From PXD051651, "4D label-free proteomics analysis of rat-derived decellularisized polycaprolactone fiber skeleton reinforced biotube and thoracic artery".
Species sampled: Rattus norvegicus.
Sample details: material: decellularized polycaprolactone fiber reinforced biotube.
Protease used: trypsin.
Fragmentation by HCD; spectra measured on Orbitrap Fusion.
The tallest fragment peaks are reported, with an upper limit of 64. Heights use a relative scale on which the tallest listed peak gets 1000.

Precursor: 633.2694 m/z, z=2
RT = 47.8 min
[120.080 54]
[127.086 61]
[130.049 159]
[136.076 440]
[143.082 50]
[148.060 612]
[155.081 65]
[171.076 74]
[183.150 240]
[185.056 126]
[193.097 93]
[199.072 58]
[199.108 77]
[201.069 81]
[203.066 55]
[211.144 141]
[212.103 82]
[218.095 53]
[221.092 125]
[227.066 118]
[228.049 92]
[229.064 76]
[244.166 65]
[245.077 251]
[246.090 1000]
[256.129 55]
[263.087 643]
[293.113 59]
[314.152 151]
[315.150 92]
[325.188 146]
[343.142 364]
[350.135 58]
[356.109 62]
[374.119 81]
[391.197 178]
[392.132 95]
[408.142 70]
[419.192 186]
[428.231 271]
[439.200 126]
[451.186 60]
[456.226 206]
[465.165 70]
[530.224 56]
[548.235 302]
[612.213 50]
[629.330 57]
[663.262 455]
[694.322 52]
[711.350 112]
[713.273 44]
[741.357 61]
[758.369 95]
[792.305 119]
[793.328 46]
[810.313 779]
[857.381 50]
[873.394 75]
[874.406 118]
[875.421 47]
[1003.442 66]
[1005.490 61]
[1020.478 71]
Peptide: MNPLPTGYEDE
Probability correct: 99%
Modifications: none
Molecular formula: C54H80N12O21S
Calculated monoisotopic mass: 1264.5282 Da
Error: -3.1 ppm
Intensity explained: 80%
Backbone bonds with an ion: 8 of 10
Protein: Cytochrome c oxidase subunit 6A1, mitochondrial (Cox6a1, P10818)
Taxon: Rattus norvegicus
Precursor neutral mass: 1264.524 Da
Order not fixed by the main ion series: M1-N2, P5-T6
Identified fragments:
130.049 y1-H2O
136.076 immonium Y
148.060 y1
183.150 internal PL-CO
193.097 internal GY-CO
199.108 internal PT
211.144 internal PL
212.103 internal NP
218.095 a2
221.092 internal GY
229.064 b2-NH3
245.077 y2-H2O
246.090 b2
256.129 internal PTG
263.087 y2
293.113 internal YE
315.150 a3
325.188 internal NPL
343.142 b3
350.135 internal GYE
374.119 y3-H2O
392.132 y3
408.142 internal YED
419.192 internal PTGY
428.231 a4
439.200 b4-NH3
456.226 b4
548.235 internal PTGYE
612.213 y5
629.330 internal PLPTGY
663.262 internal PTGYED
694.322 b7-NH3
711.350 b7
792.305 y7-H2O
810.313 y7
857.381 b8-NH3
874.406 b8
1003.442 b9